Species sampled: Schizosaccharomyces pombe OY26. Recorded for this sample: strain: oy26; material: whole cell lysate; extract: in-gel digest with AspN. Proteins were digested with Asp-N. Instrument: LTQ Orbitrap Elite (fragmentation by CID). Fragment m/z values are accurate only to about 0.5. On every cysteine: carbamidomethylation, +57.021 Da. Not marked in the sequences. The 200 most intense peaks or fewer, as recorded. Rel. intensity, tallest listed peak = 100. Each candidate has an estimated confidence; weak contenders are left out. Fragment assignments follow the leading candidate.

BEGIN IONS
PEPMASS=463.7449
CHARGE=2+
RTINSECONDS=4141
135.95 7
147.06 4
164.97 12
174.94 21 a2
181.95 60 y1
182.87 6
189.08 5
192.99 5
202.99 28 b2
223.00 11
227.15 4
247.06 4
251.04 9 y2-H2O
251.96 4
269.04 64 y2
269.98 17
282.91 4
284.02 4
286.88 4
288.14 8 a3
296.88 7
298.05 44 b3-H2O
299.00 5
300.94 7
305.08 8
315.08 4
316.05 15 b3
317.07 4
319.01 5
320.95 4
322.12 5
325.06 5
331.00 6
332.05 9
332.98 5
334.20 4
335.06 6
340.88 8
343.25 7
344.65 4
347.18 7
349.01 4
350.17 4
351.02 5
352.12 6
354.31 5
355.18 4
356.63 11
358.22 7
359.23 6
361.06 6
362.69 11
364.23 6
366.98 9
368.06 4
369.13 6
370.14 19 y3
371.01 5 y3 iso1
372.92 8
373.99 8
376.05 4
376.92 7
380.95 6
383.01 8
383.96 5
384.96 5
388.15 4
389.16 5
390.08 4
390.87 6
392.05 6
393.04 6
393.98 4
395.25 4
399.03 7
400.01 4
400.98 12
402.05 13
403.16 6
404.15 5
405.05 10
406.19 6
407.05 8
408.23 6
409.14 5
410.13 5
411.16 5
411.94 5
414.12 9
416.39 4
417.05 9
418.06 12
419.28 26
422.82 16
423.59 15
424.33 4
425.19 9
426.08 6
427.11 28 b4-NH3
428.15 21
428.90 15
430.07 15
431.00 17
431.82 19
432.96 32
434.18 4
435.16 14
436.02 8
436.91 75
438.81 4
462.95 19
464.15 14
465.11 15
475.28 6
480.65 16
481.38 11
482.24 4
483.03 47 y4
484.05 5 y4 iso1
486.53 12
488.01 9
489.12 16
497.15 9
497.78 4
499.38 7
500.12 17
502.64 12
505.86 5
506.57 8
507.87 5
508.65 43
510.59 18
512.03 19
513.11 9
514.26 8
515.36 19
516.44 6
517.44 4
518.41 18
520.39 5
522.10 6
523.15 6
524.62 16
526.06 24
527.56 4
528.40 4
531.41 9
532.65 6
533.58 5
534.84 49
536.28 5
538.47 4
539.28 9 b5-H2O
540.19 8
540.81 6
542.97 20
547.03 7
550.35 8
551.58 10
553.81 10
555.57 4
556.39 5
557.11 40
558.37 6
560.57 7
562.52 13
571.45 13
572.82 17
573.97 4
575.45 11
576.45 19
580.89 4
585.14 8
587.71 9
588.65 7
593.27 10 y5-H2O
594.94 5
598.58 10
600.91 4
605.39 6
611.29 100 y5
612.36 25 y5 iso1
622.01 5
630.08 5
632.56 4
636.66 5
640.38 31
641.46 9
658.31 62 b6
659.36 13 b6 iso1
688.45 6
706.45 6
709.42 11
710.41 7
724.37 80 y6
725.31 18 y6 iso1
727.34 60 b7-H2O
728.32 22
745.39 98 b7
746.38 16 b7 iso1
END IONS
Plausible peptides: {"DSLKLTSY": "99%"}
Elemental formula: C41H67N9O15 | Calculated mass: 925.4757 Da | Error: -0.4 ppm | Matched intensity: 34% | Bonds covered: 6 of 7 | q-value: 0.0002 | Protein's organism: Schizosaccharomyces pombe